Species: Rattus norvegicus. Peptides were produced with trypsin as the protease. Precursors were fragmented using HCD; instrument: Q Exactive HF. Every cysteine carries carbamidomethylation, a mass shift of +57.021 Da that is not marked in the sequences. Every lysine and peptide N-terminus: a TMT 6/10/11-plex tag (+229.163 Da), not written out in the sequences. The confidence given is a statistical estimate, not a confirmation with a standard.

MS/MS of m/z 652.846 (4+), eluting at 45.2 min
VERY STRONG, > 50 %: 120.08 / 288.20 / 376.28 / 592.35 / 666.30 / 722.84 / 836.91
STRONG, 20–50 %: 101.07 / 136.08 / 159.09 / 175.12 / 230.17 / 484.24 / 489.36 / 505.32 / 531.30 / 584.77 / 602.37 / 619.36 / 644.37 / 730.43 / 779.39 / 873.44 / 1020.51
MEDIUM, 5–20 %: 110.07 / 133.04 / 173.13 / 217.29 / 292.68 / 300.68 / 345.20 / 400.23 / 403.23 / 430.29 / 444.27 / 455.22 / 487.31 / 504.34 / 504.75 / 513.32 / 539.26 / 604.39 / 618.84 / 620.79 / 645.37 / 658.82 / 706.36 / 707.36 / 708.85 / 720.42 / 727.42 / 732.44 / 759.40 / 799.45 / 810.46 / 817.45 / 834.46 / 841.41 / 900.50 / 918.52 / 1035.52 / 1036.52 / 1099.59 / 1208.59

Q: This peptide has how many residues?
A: 19 amino acid residues.

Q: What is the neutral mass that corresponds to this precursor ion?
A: 2607.355 Da, i.e. (m/z − 1.00728) × 4.

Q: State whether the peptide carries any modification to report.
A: No modification to report.

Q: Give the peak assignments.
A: 120.08: F immonium, 376.28: y1, 531.30: b3, 230.17: tag ion, 136.08: Y immonium, 101.07: Q immonium, 489.36: y2, 727.42: b5, 110.07: H immonium, 604.39: y3, 810.46: b6-H2O, 1099.59: y7, 133.04: C(cam) immonium, 841.41: y12^2+, 618.84: y8^2+, 444.27: b2

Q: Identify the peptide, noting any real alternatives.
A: VDSPVTVCGDIHGQFYDLK
Match confidence: 99%
Other possibilities: none